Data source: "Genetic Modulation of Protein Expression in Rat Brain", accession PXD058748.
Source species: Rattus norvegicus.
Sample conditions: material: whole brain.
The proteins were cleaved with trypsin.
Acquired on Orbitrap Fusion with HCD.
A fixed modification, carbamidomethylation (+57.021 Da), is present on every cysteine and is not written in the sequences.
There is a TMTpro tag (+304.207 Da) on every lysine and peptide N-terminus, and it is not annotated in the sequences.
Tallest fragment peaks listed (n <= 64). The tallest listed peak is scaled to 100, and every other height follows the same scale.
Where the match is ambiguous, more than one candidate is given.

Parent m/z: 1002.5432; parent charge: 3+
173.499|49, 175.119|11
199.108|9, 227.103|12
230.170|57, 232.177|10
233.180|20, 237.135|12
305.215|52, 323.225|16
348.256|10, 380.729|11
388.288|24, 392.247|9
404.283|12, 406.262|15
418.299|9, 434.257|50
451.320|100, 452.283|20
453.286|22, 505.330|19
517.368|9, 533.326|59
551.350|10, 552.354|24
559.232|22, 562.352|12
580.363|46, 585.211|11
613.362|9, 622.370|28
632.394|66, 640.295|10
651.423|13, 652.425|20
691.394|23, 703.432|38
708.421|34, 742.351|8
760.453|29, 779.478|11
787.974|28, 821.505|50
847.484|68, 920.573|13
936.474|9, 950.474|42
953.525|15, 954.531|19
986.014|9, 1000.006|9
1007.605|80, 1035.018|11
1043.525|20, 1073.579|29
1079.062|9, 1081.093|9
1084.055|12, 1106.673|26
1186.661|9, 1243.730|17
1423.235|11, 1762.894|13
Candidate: EVVAGSPELGQDFEHVSVLQEK
Conf.: confident, 99%
Modified residues: only the fixed ones | Monoisotopic mass: 3004.6003 Da | Precursor mass error: +2.5 ppm | Cleavages seen: 16 of 21 | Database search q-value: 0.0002
Interpreted peaks: int PE-CO (199.11); int PE (227.10); int HV (237.14); intact tag (305.22); a1 (406.26); b1 (434.26); y1 (451.32); a2 (505.33); b2 (533.33); y2-H2O (562.35); y2 (580.36); y8-H2O^2 (613.36); y8^2 (622.37); b3 (632.39); int PELGQD (640.30); y3-NH3 (691.39); b4 (703.43); y3 (708.42); b5 (760.45); y4 (821.51); b6 (847.48); y5 (920.57); b15^2 (950.47); b16^2 (1000.01); y6 (1007.61); b17-NH3^2 (1035.02); b17^2 (1043.53); b8 (1073.58); b18-H2O^2 (1084.06); y7 (1106.67); b9 (1186.66); y8 (1243.73); b14 (1762.89)